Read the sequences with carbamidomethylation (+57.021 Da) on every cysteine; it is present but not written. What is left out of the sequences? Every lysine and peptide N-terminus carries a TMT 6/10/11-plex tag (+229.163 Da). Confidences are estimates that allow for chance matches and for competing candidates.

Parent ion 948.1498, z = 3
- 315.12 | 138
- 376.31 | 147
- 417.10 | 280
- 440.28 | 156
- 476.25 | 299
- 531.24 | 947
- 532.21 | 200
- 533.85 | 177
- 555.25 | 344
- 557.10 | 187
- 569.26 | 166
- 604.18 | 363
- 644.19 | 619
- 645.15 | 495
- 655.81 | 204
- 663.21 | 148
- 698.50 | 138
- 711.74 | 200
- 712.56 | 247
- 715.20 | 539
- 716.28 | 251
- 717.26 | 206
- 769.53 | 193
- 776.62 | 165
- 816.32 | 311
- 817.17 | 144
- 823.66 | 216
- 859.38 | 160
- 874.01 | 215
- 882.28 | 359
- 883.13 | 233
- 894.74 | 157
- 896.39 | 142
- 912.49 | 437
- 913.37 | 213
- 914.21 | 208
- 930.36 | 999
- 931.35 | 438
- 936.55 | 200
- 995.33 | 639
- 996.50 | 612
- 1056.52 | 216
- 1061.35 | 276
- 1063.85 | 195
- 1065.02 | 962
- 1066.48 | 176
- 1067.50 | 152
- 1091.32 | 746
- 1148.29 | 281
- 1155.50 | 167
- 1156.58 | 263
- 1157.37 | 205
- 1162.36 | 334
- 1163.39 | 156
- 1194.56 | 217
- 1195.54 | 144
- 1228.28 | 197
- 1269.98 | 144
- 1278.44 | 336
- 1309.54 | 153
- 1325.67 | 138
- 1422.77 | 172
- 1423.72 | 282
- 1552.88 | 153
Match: PLDPETIAQDIEETMNTALNELR [confident, 99%]
Modifications: only the fixed ones; Formula: C118[13C]4H201N30[15N]O44S; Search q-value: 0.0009; Taxon: Homo sapiens
Identified fragments: [(930.36, "y8"), (531.24, "y4 or y9²⁺"), (995.33, "b7"), (644.19, "y5"), (715.20, "y6"), (931.35, "y8 M+1"), (882.28, "b6"), (555.25, "b3"), (1278.44, "b21²⁺"), (1162.36, "y10"), (816.32, "y7"), (417.10, "y3"), (1061.35, "y9"), (1156.58, "b19²⁺"), (716.28, "y6 M+1"), (883.13, "b6 M+1"), (1194.56, "b9"), (711.74, "b11²⁺"), (1066.48, "b8"), (440.28, "b2"), (1163.39, "y10 M+1"), (1309.54, "b10"), (1195.54, "b9 M+1"), (817.17, "y7 M+1"), (1325.67, "b22-H2O²⁺")]

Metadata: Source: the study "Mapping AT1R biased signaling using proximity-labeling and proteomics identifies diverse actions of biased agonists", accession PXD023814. The biological material was derived from Homo sapiens. Sample details: material: cells (streptavidin-enriched proximity-labeled proteins); genotype: doxycycline-inducible AT1R-APEX overexpression; extract: biotin-streptavidin enrichment; method: TMT multiplexed labeling, Orbitrap. The peptides come from proteins digested with trypsin. MS/MS fragmentation: CID. Fragment tolerance: 0.5 m/z.